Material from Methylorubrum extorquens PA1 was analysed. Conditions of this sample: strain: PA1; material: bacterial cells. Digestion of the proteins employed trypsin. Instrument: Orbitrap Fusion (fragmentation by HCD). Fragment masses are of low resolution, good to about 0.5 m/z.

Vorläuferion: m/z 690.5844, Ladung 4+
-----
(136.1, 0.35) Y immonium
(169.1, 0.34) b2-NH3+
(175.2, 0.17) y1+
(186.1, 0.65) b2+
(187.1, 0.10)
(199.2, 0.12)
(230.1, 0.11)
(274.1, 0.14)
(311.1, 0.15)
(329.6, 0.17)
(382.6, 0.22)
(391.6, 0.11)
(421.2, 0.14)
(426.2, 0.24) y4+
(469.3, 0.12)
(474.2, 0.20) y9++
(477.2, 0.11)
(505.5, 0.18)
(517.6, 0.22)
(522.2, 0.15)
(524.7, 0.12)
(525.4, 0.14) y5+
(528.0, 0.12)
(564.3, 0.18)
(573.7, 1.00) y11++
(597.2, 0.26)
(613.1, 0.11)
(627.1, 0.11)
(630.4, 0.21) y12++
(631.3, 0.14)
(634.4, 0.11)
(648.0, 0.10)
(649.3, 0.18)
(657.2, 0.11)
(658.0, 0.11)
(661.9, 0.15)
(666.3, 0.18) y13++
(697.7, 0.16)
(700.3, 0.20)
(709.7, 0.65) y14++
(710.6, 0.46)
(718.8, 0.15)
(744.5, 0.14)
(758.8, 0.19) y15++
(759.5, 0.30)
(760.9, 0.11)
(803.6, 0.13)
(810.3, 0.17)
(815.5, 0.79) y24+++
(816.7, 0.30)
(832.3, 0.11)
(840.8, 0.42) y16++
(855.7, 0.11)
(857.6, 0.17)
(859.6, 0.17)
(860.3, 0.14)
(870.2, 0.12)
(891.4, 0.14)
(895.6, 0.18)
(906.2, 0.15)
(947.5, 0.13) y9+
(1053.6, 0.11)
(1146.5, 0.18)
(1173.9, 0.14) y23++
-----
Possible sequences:
1. GQMPGGPVNIEYVSANPTGPMHVGHGR 99%
Elemental formula: C118H183N37O36S2 | Monoisotopic mass: 2758.3068 Da | Cleavages seen: 13 of 26 | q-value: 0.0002 | Taxon: Methylorubrum extorquens | Residues whose order the peaks leave open: G1-Q2, G5-E11, P17-T18, G19-H22, G24-G26